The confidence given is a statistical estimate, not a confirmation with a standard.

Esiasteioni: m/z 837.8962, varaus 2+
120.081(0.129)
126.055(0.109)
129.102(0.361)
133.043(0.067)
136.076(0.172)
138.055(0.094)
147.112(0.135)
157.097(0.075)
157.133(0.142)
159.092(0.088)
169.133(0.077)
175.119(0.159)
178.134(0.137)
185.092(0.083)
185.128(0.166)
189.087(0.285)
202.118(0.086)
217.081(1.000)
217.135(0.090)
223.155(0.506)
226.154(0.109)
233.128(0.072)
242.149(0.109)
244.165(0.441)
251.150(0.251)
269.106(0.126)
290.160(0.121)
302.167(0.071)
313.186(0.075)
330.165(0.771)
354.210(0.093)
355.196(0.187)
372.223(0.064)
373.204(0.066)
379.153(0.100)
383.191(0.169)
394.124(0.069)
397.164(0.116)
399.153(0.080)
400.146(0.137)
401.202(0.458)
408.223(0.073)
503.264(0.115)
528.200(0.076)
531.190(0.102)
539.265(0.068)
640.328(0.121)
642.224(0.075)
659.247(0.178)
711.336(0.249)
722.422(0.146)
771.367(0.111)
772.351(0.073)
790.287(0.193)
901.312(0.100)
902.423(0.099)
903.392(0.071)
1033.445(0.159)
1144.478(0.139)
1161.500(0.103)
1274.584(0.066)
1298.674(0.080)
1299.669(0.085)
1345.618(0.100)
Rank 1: SEIAIQMMMHMQPK
Probability correct: 99%
Other contenders: none
Bond coverage: 11 of 13 | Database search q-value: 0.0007 | Organism: Homo sapiens | Measured neutral mass: 1673.778 Da | Residues the ladder does not order: S1-E2
Peak identities: 129.10 = y1-H2O; 147.11 = y1; 157.13 = int. IA-CO; 185.13 = int. IA; 189.09 = a2; 217.08 = b2; 226.15 = y2-H2O; 242.15 = int. IQ; 244.17 = y2; 269.11 = int. MH; 302.17 = a3; 313.19 = int. AIQ; 330.17 = b3; 354.21 = y3-H2O; 355.20 = y3-NH3; 372.22 = y3; 373.20 = a4; 383.19 = b4-H2O; 397.16 = int. HMQ; 400.15 = int. MMH; 401.20 = b4; 503.26 = y4; 528.20 = int. MHMQ; 531.19 = int. MMMH; 640.33 = y5; 771.37 = y6; 1033.45 = y8; 1144.48 = y9-NH3; 1161.50 = y9; 1274.58 = y10; 1345.62 = y11

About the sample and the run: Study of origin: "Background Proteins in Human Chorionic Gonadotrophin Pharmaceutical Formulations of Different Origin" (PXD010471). Organism: Homo sapiens. The digesting enzyme was trypsin. Precursors were fragmented using HCD; instrument: Q Exactive.